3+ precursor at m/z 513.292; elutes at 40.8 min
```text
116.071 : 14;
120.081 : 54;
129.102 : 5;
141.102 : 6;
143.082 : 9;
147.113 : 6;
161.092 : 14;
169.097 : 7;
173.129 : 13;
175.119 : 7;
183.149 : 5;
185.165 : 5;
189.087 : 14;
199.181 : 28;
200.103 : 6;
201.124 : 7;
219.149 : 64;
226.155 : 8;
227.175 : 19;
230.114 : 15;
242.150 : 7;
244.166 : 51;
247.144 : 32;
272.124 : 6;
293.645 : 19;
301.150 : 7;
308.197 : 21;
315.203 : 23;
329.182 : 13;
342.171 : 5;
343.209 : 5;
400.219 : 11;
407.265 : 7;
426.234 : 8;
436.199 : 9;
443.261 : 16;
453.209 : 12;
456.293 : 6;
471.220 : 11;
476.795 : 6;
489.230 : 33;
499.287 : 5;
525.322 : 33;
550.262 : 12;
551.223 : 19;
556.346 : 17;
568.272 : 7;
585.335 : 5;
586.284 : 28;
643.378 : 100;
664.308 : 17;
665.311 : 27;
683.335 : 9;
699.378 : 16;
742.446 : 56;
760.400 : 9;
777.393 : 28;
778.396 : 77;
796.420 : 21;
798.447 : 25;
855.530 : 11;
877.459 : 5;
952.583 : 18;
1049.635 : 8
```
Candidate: STTQAPPLVSLQAPK, probability 99%
PTMs: none | Elemental formula: C68H116N18O22 | Calculated mass: 1536.8512 Da | Matched intensity: 54% | Cleavages seen: 11 of 14 | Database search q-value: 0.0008 | From protein: Putative OxPP cycle protein OpcA (opcA, P73720) | Location: 20-34 | Taxon: Synechocystis sp. | Observed mass: 1536.854 Da | Stretches of unproven order: S1-T2, T3-A5
Assigned peaks: y1 at 147.113 | y2 at 244.166 | y3 at 315.203 | y4 at 443.261 | y5 at 556.346 | y6 at 643.378 | y7 at 742.446 | y8 at 855.530 | y9 at 952.583 | y9^2 at 476.795 | y10 at 1049.635 | y10^2 at 525.322 | b2 at 189.087 | b5 at 489.230 | b6 at 586.284 | b7 at 683.335 | b8 at 796.420 | y1-H2O at 129.102 | y2-H2O at 226.155 | y4-NH3 at 426.234 | b3-H2O at 272.124 | b5-H2O at 471.220 | b6-H2O at 568.272 | a2 at 161.092 | internal AP-CO at 141.102 | internal AP at 169.097 | internal SL-CO at 173.129 | internal QA at 200.103 | internal SL at 201.124 | internal TQ at 230.114 | internal LQ at 242.150 | internal TQA at 301.150 | internal PPL at 308.197 | internal SLQ at 329.182 | internal SLQA at 400.219 | internal PPLV at 407.265

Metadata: Sample origin: Synechocystis sp. PCC 6803 substr. GT-I. The peptides come from proteins digested with trypsin. Fragmentation: HCD; instrument: Q Exactive HF.